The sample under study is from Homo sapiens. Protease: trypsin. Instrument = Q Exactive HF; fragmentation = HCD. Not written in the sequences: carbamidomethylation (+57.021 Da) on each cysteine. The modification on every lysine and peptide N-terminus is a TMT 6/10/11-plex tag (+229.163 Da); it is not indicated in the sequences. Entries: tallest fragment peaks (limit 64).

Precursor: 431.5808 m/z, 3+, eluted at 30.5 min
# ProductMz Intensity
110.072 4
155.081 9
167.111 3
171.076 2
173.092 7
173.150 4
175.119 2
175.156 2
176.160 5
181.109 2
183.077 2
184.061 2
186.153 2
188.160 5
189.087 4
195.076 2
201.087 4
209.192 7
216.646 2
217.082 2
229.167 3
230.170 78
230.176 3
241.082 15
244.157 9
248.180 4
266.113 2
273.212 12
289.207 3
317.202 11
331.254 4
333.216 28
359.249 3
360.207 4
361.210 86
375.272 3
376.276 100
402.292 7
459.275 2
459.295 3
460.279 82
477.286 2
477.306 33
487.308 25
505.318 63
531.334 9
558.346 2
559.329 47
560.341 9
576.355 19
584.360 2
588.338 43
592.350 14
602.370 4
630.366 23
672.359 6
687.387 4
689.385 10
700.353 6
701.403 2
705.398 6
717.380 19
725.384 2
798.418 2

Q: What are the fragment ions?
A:
| m/z | ion |
|---|---|
| 376.28 | y1 |
| 505.32 | y2 |
| 576.36 | y3 |
| 705.40 | y4 |
| 361.21 | b1 |
| 460.28 | b2 |
| 588.34 | b3 |
| 717.38 | b4 |
| 359.25 | y1-NH3 |
| 487.31 | y2-H2O |
| 244.16 | y2-H2O^2+ |
| 558.35 | y3-H2O |
| 559.33 | y3-NH3 |
| 687.39 | y4-H2O |
| 700.35 | b4-NH3 |
| 333.22 | a1 |
| 560.34 | a3 |
| 689.39 | a4 |
| 173.09 | int EA-CO |
| 183.08 | int EA-H2O |
| 201.09 | int EA |
| 230.17 | whole tag |

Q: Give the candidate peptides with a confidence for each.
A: MVQEAEK (confidence 99%)

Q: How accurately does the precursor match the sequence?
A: Theoretical m/z 431.5810; mass error -0.5 ppm.

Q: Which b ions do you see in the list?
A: b1, b2, b3 and b4.